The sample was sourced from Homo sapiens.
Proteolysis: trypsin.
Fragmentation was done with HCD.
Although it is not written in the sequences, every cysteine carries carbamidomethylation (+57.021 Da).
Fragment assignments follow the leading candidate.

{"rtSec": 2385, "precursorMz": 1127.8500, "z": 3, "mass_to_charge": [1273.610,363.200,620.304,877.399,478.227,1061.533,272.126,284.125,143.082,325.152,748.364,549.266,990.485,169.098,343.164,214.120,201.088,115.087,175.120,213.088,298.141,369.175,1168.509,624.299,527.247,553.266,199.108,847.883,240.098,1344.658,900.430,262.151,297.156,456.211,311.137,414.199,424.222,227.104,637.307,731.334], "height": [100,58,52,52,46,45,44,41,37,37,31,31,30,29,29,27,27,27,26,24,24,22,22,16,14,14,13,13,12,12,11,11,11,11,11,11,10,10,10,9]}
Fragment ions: 175.120 = y1; 262.151 = y2; 363.200 = y3; 478.227 = y4; 549.266 = y5; 620.304 = y6; 748.364 = y7; 877.399 = y8; 990.485 = y9; 1061.533 = y10; 1273.610 = y12; 637.307 = y12^2; 1344.658 = y13; 900.430 = y17^2; 143.082 = b2; 272.126 = b3; 343.164 = b4; 414.199 = b5; 731.334 = y7-NH3; 325.152 = b4-H2O; 115.087 = a2; 169.098 = int(AP); 199.108 = int(PT); 201.088 = int(AE); 213.088 = int(PD); 227.104 = int(EP); 284.125 = int(APD); 297.156 = int(QAP); 424.222 = int(PPTQ); 456.211 = int(PTQE); 527.247 = int(PTQEA); 553.266 = int(PPTQE); 624.299 = int(PPTQEA)
Top hit: AAEAAPPTQEAQGETEPTEQAPDALEQAADTSR selected as M+1
Chance of being right: 0.45
Also possible: AAEAAPPTQEAQ[+0.9840]GETEPTEQAPDALEQAADTSR (prob. 0.25); AAEAAPPTQ[+0.9840]EAQGETEPTEQAPDALEQAADTSR (prob. 0.20)
Protein match: Cell cycle and apoptosis regulator protein 2 (CCAR2, Q8N163)